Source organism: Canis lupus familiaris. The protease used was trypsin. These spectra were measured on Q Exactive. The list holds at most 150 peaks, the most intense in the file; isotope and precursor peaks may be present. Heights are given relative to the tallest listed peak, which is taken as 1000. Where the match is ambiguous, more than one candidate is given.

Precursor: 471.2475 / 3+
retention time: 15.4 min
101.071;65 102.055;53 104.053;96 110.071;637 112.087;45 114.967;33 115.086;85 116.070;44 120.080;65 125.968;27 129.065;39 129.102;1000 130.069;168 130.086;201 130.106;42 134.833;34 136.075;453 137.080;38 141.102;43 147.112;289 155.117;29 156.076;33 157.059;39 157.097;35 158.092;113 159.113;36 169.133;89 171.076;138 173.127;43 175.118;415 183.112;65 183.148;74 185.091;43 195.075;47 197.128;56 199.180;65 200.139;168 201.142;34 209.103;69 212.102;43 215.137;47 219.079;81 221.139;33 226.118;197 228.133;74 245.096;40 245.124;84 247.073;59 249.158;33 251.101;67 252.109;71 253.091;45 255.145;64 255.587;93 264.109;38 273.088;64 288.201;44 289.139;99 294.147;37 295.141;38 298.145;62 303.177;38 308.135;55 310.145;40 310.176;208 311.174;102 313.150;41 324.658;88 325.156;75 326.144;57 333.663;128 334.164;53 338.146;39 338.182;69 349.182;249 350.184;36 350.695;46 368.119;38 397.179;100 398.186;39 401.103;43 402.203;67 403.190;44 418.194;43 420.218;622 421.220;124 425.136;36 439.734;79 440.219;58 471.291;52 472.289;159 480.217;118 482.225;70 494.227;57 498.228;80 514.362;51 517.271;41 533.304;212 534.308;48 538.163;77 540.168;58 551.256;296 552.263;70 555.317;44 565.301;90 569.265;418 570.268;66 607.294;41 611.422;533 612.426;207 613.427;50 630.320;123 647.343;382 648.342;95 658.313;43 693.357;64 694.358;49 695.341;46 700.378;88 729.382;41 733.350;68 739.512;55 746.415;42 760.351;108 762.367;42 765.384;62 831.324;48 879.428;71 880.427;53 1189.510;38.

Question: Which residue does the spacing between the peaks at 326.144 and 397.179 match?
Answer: The spacing of 71.035 matches alanine (A), whose residue mass is 71.037.

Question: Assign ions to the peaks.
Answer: 110.07 H immonium, 112.09 R-NH3 immonium, 158.09 y1-NH3, 169.13 PV-CO internal, 171.08 b2-H2O, 175.12 y1, 197.13 PV internal, 200.14 NI-CO internal, 201.14 NI-CO internal M+1, 209.10 HA internal, 228.13 NI internal, 245.12 y2-NH3, 298.15 a3, 308.14 b3-H2O, 324.66 b7-H2O^2, 326.14 b3, 333.66 b7^2, 334.16 b7^2 M+1, 349.18 y3, 350.18 y3 M+1, 397.18 b4, 398.19 b4 M+1, 402.20 y4-H2O, 403.19 y4-NH3, 420.22 y4, 421.22 y4 M+1, 440.22 b9^2, 480.22 b5-H2O, 498.23 b5, 533.30 y5, 534.31 y5 M+1, 551.26 b6-H2O, 552.26 b6-H2O M+1, 569.27 b6, 570.27 b6 M+1, 630.32 y6-NH3, 647.34 y6, 648.34 y6 M+1, 729.38 y7-NH3, 746.42 y7, 765.38 b8, 879.43 b9, 880.43 b9 M+1

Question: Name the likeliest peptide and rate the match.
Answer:
  STHATAPVNIASSR (99%)

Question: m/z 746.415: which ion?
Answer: For m/z 746.415, the assignment is y7: the last 7 residues (VNIASSR), charge 1+.